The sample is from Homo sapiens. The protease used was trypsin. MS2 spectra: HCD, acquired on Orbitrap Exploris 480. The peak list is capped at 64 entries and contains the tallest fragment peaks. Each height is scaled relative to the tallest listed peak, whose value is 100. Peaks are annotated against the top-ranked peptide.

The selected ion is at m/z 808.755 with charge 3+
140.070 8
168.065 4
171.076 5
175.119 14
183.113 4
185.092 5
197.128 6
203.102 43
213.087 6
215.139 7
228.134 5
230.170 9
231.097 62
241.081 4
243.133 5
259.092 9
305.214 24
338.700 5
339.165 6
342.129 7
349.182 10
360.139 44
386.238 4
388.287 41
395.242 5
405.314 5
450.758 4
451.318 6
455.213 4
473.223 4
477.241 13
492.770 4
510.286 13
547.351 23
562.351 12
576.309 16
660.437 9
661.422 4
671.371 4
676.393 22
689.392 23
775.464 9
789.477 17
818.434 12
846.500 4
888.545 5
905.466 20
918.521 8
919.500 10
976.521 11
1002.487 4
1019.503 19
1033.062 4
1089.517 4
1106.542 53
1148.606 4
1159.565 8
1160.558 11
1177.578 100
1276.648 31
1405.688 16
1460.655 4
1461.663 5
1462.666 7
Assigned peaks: 1177.58 [y11] | 231.10 [b2] | 1106.54 [y10] | 360.14 [b3] | 203.10 [a2] | 1276.65 [y12] | 305.21 [intact tag] | 547.35 [internal NK(+304.21)] | 689.39 [y6] | 676.39 [internal NK(+304.21)E] | 905.47 [y8] | 1019.50 [y9] | 789.48 [internal ELNK(+304.21)] | 1405.69 [y13] | 576.31 [y5] | 175.12 [y1] | 510.29 [b6++] | 477.24 [y4] | 562.35 [internal K(+304.21)E] | 818.43 [y7] | 1160.56 [y11-NH3] | 976.52 [y15++] | 919.50 [y14++] | 349.18 [y3] | 660.44 [internal LNK(+304.21)] | 775.46 [internal NK(+304.21)EV] | 259.09 [internal EE] | 1159.57 [y11-H2O] | 342.13 [b3-H2O] | 215.14 [internal EL-CO] | 213.09 [b2-H2O] | 243.13 [internal EL] | 228.13 [internal LN] | 1033.06 [y16++] | 1148.61 [b7] | 661.42 [internal K(+304.21)EV] | 241.08 [internal EE-H2O] | 1089.52 [y10-NH3] | 1002.49 [y9-NH3] | 455.21 [b4-H2O] | 473.22 [b4]
Matches:
- TEELNK(+304.21)EVASNSELVQSSR (prob. 99%)
PTMs: a TMTpro tag on K6 | Chemical formula: C94[13C]7H171N27[15N]2O39 | Theoretical neutral mass: 2423.2465 Da | Matched intensity: 82% | Bond coverage: 16 of 18 | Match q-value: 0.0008 | Source protein: Keratin, type I cytoskeletal 16 (KRT16, P08779) | Position in protein: 312-330 | Species: Homo sapiens | Measured neutral mass: 2423.243 Da | Order not fixed by the main ion series: T1-E2